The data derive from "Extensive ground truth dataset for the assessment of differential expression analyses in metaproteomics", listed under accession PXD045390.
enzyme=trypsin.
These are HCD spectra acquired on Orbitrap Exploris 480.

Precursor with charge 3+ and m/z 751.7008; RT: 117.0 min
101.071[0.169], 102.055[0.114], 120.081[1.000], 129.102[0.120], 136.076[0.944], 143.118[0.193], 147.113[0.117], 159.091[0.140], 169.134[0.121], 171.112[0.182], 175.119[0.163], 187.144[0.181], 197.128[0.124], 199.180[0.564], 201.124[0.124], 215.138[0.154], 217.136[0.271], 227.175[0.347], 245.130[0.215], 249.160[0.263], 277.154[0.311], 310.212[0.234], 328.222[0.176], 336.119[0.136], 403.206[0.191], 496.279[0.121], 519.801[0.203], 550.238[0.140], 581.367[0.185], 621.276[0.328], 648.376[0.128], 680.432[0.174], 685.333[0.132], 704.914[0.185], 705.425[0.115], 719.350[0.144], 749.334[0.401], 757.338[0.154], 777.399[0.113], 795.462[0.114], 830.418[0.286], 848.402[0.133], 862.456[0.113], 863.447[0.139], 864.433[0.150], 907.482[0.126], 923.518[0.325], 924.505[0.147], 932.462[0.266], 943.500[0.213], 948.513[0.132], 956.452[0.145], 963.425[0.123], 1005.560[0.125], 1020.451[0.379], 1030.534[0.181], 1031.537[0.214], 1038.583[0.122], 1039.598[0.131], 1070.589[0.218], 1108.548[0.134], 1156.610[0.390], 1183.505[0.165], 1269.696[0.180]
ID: LPVTAVVDQFYGDVQAM[+15.9949]GGNR - confident
Mods: oxidation on M17
Molecular formula: C98H153N27O32S
Calculated mass: 2252.0896 Da
Precursor mass error: -4.0 ppm
Matched intensity: 42%
Backbone bonds with an ion: 14 of 20
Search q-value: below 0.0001
Observed mass: 2252.081 Da
Order taken from the database: L1-V3, T4-V6, G18-N20
Peaks accounted for:
101.071  Imm-Q
120.081  Imm-F
136.076  Imm-Y
175.119  y1+
310.212  b3+
336.119  YGD internal
403.206  y4+
550.238  y5+
581.367  b6+
621.276  y6+
680.432  b7+
685.333  y7-CH4SO+
749.334  y7+
795.462  b8+
848.402  y8+
923.518  b9+
956.452  y10-CH4SO+
963.425  y9+
1020.451  y10+
1070.589  b10+
1183.505  y11+